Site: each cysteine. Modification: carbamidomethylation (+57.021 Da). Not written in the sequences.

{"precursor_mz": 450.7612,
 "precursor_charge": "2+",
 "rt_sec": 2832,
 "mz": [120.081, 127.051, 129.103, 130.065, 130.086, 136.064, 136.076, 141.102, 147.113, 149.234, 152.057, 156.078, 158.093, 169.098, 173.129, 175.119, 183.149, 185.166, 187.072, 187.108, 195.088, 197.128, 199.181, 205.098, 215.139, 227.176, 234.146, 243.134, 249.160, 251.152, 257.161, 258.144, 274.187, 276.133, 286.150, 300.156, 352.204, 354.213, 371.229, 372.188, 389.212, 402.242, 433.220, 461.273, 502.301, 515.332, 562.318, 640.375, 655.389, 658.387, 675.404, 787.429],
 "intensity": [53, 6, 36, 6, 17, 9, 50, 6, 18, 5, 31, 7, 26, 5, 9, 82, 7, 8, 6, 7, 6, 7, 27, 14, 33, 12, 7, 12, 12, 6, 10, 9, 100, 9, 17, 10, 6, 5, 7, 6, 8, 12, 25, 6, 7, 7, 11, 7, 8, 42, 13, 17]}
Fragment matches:
y1 175.119
y2 274.187
y3 389.212
y4 502.301
y6 658.387
y7 787.429
b2 243.134
b3 300.156
y1-NH3 158.093
y2-NH3 257.161
y3-NH3 372.188
y6-H2O 640.375
a2 215.139
int(EG) 187.072
Interpretation: IEGVIDVR
Posterior probability: 99%
Molecular formula: C39H69N11O13
Mass error: +0.2 ppm
From protein: HTH-type transcriptional regulatory protein TyrR (tyrR, B4EWJ9)
Measured neutral mass: 899.508 Da
Order not fixed by the main ion series: none

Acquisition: The study covers Candida albicans and Proteus mirabilis HI4320. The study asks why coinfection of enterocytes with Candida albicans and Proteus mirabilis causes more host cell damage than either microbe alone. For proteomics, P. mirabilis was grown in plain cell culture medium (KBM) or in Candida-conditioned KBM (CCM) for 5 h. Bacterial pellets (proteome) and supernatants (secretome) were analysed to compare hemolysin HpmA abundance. Sample details: strain: HI4320; medium: KBM cell culture medium; treatment: none (unconditioned medium); time: 5 h. The protease here was trypsin. Run on Q Exactive HF.